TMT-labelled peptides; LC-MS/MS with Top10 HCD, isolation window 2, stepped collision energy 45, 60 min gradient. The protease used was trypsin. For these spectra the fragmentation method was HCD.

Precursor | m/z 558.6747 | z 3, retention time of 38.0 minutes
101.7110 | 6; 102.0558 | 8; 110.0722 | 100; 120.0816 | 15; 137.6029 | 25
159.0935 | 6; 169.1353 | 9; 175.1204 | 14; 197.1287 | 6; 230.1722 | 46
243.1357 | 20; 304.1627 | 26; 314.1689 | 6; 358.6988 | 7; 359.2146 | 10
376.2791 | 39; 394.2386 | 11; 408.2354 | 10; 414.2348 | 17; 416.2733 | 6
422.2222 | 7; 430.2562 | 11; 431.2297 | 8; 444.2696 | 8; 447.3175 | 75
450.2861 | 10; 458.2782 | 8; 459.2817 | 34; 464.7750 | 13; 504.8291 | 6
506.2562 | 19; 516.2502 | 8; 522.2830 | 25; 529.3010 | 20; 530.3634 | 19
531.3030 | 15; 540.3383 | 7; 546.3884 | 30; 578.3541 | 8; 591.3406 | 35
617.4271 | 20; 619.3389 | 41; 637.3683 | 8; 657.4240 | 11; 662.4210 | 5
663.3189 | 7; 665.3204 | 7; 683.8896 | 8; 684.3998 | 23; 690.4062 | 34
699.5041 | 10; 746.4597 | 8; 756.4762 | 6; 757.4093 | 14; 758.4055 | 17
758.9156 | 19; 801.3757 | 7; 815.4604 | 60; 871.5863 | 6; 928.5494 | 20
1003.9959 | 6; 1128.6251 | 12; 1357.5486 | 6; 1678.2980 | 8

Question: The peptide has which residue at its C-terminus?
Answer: Lysine (K).

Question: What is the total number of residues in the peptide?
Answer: Length: 11 residues.

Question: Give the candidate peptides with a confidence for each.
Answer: {"(+229.16)-EM(+15.99)LPVLEAVAK(+229.16)": "near certain, 99%"}

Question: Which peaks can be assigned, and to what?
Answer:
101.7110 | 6 ?; 102.0558 | 8 E immonium; 110.0722 | 100 ?; 120.0816 | 15 ?; 137.6029 | 25 ?
159.0935 | 6 ?; 169.1353 | 9 ?; 175.1204 | 14 ?; 197.1287 | 6 ?; 230.1722 | 46 intact tag
243.1357 | 20 ?; 304.1627 | 26 ?; 314.1689 | 6 ?; 358.6988 | 7 ?; 359.2146 | 10 b1
376.2791 | 39 y1; 394.2386 | 11 ?; 408.2354 | 10 ?; 414.2348 | 17 ?; 416.2733 | 6 ?
422.2222 | 7 ?; 430.2562 | 11 ?; 431.2297 | 8 ?; 444.2696 | 8 ?; 447.3175 | 75 y2
450.2861 | 10 ?; 458.2782 | 8 ?; 459.2817 | 34 ?; 464.7750 | 13 ?; 504.8291 | 6 ?
506.2562 | 19 b2; 516.2502 | 8 ?; 522.2830 | 25 ?; 529.3010 | 20 ?; 530.3634 | 19 ?
531.3030 | 15 ?; 540.3383 | 7 ?; 546.3884 | 30 y3; 578.3541 | 8 ?; 591.3406 | 35 a3
617.4271 | 20 y4; 619.3389 | 41 b3; 637.3683 | 8 ?; 657.4240 | 11 ?; 662.4210 | 5 ?
663.3189 | 7 ?; 665.3204 | 7 ?; 683.8896 | 8 ?; 684.3998 | 23 ?; 690.4062 | 34 ?
699.5041 | 10 ?; 746.4597 | 8 y5; 756.4762 | 6 ?; 757.4093 | 14 ?; 758.4055 | 17 ?
758.9156 | 19 ?; 801.3757 | 7 ?; 815.4604 | 60 b5; 871.5863 | 6 ?; 928.5494 | 20 b6
1003.9959 | 6 ?; 1128.6251 | 12 b8; 1357.5486 | 6 ?; 1678.2980 | 8 ?

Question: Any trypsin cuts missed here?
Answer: No missed sites.

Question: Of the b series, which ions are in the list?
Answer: b1, b2, b3, b5, b6 and b8.

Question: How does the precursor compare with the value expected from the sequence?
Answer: The calculated m/z equals 558.6686; accordingly, the error equals +10.9 ppm.

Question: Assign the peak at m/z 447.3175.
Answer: The identity of the m/z 447.3175 peak is y2: the last 2 residues (AK), charge 1+.